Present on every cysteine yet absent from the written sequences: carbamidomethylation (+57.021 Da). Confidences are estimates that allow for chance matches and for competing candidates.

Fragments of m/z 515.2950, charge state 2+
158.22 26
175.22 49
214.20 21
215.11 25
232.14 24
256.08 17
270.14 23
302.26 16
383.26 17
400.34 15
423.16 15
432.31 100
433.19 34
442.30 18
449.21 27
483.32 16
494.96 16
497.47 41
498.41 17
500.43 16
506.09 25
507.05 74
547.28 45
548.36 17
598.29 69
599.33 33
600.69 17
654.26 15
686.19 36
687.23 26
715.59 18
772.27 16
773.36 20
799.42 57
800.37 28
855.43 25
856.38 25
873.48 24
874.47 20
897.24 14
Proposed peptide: GGVLRDLSGR (confidence 0.99)
Precursor mass error: +2.7 ppm; Share of listed intensity explained: 48%; Backbone bonds with an ion: 5 of 9; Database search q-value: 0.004; Precursor neutral mass: 1028.575 Da; Cleavage: one end was not made by the enzyme; Residues whose order the peaks leave open: G1-V3, L4-R5, L7-S8
What each peak is: 175.22: y1 | 214.20: b3 | 215.11: y2-NH3 | 232.14: y2 | 432.31: y4 | 433.19: y4 M+1 | 483.32: b5 | 547.28: y5 | 548.36: y5 M+1 | 598.29: b6 | 599.33: b6 M+1 | 799.42: y7-NH3 | 800.37: y7-NH3 M+1 | 855.43: b9

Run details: Sample origin: Sus scrofa domesticus. Experimental condition: strain: Duroc; material: seminal plasma extracellular vesicles; method: nano-LC C18, Orbitrap Fusion Lumos, positive mode, data-dependent acquisition. Proteolysis: trypsin. Ion dissociation was performed by HCD. Fragments were measured at unit resolution, so match them within 0.5 m/z.